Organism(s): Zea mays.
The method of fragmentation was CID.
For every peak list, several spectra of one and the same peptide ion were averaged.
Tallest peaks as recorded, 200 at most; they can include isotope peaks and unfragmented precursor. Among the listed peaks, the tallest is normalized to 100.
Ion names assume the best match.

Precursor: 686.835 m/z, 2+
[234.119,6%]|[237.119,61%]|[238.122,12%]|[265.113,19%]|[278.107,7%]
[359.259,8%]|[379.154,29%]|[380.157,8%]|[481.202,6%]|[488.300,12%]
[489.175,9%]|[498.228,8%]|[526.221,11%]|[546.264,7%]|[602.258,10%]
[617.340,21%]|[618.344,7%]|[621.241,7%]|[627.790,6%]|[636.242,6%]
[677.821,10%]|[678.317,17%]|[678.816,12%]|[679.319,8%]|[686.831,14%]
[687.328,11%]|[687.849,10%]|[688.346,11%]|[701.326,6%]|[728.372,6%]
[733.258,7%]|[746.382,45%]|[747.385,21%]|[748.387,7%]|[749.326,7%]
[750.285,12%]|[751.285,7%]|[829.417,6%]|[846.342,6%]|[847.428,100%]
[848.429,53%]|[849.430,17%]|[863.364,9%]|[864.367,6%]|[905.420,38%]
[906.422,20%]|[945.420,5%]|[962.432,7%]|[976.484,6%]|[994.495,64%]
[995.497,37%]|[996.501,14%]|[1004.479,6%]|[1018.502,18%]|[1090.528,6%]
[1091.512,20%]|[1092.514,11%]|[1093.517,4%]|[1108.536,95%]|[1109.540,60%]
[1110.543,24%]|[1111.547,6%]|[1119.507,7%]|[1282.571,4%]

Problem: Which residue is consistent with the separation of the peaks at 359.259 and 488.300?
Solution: The gap is 129.041, which matches glutamate (E), residue mass 129.043.

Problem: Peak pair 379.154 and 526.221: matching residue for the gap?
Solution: The gap is 147.067, which matches phenylalanine (F), residue mass 147.068.

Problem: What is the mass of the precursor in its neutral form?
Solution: Applying (m/z − 1.00728) × 2 yields 1371.655 Da.

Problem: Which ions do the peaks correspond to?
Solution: a2+ = 237.119 | a2+ isotope = 238.122 | b2+ = 265.113 | YN internal = 278.107 | y3+ = 359.259 | b3+ = 379.154 | b3+ isotope = 380.157 | y4+ = 488.300 | TEEE internal = 489.175 | a4+ = 498.228 | b4+ = 526.221 | y9-NH3++ = 546.264 | y5+ = 617.340 | y5+ isotope = 618.344 | y10-NH3++ = 627.790 | parent-H2O++ = 677.821 | parent-NH3++ = 678.317 | parent-NH3++ isotope = 678.816 | parent-NH3++ 2nd isotope = 679.319 | parent++ = 686.831 | parent++ isotope = 687.328 | y6-H2O+ = 728.372 | y6+ = 746.382 | y6+ isotope = 747.385 | y6+ 2nd isotope = 748.387 | y7-H2O+ = 829.417 | y7+ = 847.428 | y7+ isotope = 848.429 | y7+ 2nd isotope = 849.430 | y8-H2O+ = 976.484 | y8+ = 994.495 | y8+ isotope = 995.497 | y8+ 2nd isotope = 996.501 | y9-H2O+ = 1090.528 | y9-NH3+ = 1091.512 | y9-NH3+ isotope = 1092.514 | y9-NH3+ 2nd isotope = 1093.517 | y9+ = 1108.536 | y9+ isotope = 1109.540 | y9+ 2nd isotope = 1110.543 | y9+ 3rd isotope = 1111.547

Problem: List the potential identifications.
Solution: TYNFTEEELVK
Certainty: high

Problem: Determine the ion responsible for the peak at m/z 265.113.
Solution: The identity of the m/z 265.113 peak is b2+: the first 2 residues (TY), charge 1+.

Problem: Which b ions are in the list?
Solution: b2, b3 and b4.